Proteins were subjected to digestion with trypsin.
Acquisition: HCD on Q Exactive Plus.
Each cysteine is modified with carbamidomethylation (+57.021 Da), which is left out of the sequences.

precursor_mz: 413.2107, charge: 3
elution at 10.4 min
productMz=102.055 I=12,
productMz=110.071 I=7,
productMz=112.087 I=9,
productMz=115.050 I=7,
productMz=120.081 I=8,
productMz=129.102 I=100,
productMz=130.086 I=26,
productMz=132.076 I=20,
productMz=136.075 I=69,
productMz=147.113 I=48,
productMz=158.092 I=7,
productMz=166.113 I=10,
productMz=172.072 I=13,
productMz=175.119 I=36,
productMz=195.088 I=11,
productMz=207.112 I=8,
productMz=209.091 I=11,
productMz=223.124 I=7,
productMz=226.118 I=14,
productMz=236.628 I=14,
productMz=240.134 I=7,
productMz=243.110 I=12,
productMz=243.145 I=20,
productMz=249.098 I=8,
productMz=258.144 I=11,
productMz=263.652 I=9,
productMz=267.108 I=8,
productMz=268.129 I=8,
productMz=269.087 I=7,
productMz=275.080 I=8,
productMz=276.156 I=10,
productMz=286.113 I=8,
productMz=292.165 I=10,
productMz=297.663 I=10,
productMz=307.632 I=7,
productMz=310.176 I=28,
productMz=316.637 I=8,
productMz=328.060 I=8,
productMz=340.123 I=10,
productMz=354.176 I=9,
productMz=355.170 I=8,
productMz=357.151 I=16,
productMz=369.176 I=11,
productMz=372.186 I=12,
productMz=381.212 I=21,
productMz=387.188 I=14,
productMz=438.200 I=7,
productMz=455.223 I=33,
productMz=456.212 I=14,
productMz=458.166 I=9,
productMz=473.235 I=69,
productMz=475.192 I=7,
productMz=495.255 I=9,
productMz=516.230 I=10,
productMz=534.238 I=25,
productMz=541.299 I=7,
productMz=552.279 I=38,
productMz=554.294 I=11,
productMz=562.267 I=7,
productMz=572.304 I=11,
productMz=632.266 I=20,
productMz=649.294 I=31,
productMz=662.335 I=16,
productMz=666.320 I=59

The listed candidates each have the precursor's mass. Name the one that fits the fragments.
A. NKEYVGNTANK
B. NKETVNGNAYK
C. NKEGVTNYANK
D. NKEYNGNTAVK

NKETVNGNAYK (B). b and y ion matches: 4 for A, 10 for B, 4 for C and 5 for D.

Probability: 0.99
Peak identities: 147.11 -> y1; 310.18 -> y2; 381.21 -> y3; 495.26 -> y4; 552.28 -> y5; 666.32 -> y6; 243.15 -> b2; 372.19 -> b3; 473.24 -> b4; 572.30 -> b5; 129.10 -> y1-H2O; 130.09 -> y1-NH3; 292.17 -> y2-H2O; 268.13 -> y5-NH3++; 649.29 -> y6-NH3; 226.12 -> b2-NH3; 354.18 -> b3-H2O; 455.22 -> b4-H2O; 456.21 -> b4-NH3; 554.29 -> b5-H2O; 172.07 -> internal NG; 240.13 -> internal KE-H2O; 243.11 -> internal GNA; 258.14 -> internal KE; 286.11 -> internal NGN; 357.15 -> internal NGNA; 102.06 -> imm. E; 136.08 -> imm. Y